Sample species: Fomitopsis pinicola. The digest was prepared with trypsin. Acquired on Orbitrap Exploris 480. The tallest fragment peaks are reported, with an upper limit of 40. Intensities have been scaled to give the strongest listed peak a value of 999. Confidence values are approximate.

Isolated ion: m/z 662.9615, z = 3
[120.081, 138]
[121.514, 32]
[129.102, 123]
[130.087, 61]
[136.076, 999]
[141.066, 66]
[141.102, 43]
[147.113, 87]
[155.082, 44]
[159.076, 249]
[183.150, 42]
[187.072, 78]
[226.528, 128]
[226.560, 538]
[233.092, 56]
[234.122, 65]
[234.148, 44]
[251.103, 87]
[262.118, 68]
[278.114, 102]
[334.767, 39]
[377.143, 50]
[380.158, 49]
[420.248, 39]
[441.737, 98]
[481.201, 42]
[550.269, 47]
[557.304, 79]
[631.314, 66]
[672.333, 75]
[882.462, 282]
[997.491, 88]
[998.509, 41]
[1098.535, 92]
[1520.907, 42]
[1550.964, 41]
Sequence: DAYNFDYTDPIDHSVSK (99%)
Modified residues: none
Calculated monoisotopic mass: 1985.8643 Da
Error: -0.8 ppm
Backbone bonds with an ion: 10 of 16
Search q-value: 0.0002
Protein: phosphoglucomutase (alpha-D-glucose-1,6-bisphosphate-dependent) (FOMPIDRAFT_1022996, S8EFE5)
Protein positions: 471-487
Order not shown by the fragments: D1-A2, Y3-D6, P10-I11, S14-V15
Assignments: 120.081 -> Imm-F, 129.102 -> y1-H2O, 130.087 -> y1-NH3, 136.076 -> Imm-Y, 147.113 -> y1, 159.076 -> a2, 187.072 -> b2, 234.122 -> int. NF-CO, 234.148 -> y2, 262.118 -> int. NF, 278.114 -> int. YN, 377.143 -> int. NFD, 420.248 -> y4, 441.737 -> y8(2+), 557.304 -> y5, 631.314 -> y11(2+), 672.333 -> y6, 882.462 -> y8, 997.491 -> y9, 1098.535 -> y10